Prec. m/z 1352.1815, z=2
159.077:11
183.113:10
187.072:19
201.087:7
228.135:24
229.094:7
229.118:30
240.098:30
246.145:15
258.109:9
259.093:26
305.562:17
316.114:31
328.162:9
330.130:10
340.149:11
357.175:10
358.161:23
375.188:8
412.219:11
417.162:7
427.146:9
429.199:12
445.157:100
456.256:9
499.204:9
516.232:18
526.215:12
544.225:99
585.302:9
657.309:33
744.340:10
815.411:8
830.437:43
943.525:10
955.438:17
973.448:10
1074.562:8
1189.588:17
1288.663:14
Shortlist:
1. DAEEVISQTIDTIVDMIKNNVEQV (confidence 90%)
Modifications: none | Molecular formula: C114H191N29O44S | Monoisotopic mass: 2702.3320 Da | Mass error: +6.1 ppm | Matched intensity: 90% | Protein: Collagen alpha-1(VI) chain (Col6a1, Q04857) | Species: Mus musculus | Order taken from the database: D1-A2, Q8-T9, I10-I13, K18-V21, Q23-V24
Identified fragments:
159.077:11 a2
183.113:10 ?
187.072:19 b2
201.087:7 AE internal
228.135:24 y2-H2O
229.094:7 NN internal
229.118:30 y2-NH3
240.098:30 EQ-H2O internal
246.145:15 y2
258.109:9 EQ internal
259.093:26 EE internal
305.562:17 ?
316.114:31 b3
328.162:9 NNV internal
330.130:10 AEE internal
340.149:11 ?
357.175:10 y3-H2O
358.161:23 y3-NH3
375.188:8 y3
412.219:11 ?
417.162:7 a4
427.146:9 b4-H2O
429.199:12 AEEV internal
445.157:100 b4
456.256:9 KNNV internal
499.204:9 ?
516.232:18 a5
526.215:12 b5-H2O
544.225:99 b5
585.302:9 ?
657.309:33 b6
744.340:10 b7
815.411:8 ?
830.437:43 y7
943.525:10 y8
955.438:17 b9-H2O
973.448:10 b9
1074.562:8 y9
1189.588:17 y10
1288.663:14 y11

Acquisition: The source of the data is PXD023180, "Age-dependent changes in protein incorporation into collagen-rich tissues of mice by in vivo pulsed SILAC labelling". Material from Mus musculus was analysed. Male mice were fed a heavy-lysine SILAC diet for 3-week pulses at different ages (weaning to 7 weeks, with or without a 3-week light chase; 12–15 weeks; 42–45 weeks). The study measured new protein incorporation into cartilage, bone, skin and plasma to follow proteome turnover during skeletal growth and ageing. Conditions of this sample: treatment: pulsed SILAC heavy lysine diet. Proteolysis: trypsin. These are HCD spectra.